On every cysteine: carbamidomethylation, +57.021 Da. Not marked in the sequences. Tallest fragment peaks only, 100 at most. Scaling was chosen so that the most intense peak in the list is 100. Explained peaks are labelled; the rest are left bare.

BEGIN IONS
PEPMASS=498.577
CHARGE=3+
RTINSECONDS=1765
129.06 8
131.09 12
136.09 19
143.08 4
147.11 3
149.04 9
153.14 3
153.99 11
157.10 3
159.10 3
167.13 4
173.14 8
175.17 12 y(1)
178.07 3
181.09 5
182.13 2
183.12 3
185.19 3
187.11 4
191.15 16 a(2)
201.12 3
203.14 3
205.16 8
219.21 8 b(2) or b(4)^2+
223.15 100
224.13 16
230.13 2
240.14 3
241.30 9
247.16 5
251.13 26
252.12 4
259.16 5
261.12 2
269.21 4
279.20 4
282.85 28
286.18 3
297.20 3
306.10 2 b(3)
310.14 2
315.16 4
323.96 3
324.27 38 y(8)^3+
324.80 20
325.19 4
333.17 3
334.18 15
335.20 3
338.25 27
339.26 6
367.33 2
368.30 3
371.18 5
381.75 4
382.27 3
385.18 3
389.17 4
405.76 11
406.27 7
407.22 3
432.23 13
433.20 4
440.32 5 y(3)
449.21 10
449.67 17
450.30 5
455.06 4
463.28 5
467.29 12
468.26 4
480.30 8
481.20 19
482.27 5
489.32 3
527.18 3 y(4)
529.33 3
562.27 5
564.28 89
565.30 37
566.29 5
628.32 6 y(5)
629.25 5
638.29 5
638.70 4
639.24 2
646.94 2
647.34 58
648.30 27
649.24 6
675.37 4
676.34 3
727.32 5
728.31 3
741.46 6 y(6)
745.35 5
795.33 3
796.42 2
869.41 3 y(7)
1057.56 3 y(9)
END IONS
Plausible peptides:
1. AFSMSTQLTSHQR | 90%
Modifications: none
Share of listed intensity explained: 11%
Cleavages seen: 9 of 12
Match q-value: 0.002
From protein: Zinc finger protein 7 (Zfp7, Q3TFZ4)
Residues: 532-544
Taxon: Mus musculus
Residues whose order the peaks leave open: A1-S3, H11-Q12

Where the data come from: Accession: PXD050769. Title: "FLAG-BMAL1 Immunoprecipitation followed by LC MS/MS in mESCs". Sample source (organism): Mus musculus. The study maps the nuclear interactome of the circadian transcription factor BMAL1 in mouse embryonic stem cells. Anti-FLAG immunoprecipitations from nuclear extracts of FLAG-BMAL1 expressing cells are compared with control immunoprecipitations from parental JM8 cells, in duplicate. Sample conditions: strain: embryonic stem cells; material: nuclear extract; genotype: FLAG-BMAL1 expressing; treatment: anti-FLAG immunoprecipitation; extract: anti-FLAG pull-down, on-bead tryptic digest. Digestion protease: trypsin. For these measurements the instrument was LTQ Orbitrap and fragmentation was done by HCD. Fragment tolerance: 0.5 m/z.